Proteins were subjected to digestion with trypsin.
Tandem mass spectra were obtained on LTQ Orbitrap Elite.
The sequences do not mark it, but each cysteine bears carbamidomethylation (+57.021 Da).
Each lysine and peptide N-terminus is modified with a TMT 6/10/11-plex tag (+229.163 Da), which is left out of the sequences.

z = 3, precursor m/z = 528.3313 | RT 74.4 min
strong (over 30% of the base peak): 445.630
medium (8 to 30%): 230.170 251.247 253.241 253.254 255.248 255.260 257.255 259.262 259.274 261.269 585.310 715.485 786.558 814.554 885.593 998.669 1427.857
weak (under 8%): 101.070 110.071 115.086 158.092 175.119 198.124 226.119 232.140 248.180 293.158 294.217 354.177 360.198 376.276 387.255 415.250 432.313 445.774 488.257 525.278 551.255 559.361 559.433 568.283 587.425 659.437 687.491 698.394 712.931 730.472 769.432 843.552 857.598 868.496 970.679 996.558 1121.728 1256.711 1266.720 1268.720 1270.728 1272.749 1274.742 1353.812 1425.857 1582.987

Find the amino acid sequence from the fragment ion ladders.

Precursor (3+) at m/z 528.3313: neutral mass 1581.972 Da.

In the y series, reading runs from the C-terminus and begins at water plus a proton (19.018):
y1 175.119: +156.101 = R
y2 232.140: +57.021 = G
y3 360.198: +128.058 = Q
y4 488.257: +128.059 = Q
y5 585.310: +97.053 = P
y6 698.394: +113.084 = L/I
y7 769.432: +71.038 = A
y8 868.496: +99.064 = V
y9 996.558: +128.062 = Q
Step from the last y ion to MH+: 586.42 = K(+229.16) with the terminal +229.16

Here is the b series, read from the N-terminus and starting from a proton (1.007):
b1 587.425: +586.418 = K(+229.16) with the terminal +229.16
b2 715.485: +128.060 = Q
b3 814.554: +99.069 = V
b4 885.593: +71.039 = A
b5 998.669: +113.076 = L/I

Answer: the peptide is KQVALPQQGR, with calculated mass 1581.972 Da. Caveat: nothing in these steps tells L from I.

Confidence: 90%
Assignments: y1 +R = 175.119, y2 +G = 232.140, y3 +Q = 360.198, y4 +Q = 488.257, y5 +P = 585.310, y5(2+) = 293.158, y6 +L = 698.394, y7 +A = 769.432, y8 +V = 868.496, y9 +Q = 996.558, b1 +K = 587.425, b1(2+) = 294.217, b2 +Q = 715.485, b3 +V = 814.554, b4 +A = 885.593, b5 +L = 998.669, y1-NH3 = 158.092, y5-NH3 = 568.283, a1 = 559.433, a2 = 687.491, a3 = 786.558, a4 = 857.598, a5 = 970.679, precursor = 1582.987, internal PQQ = 354.177, imm Q = 101.070, cleaved tag = 230.170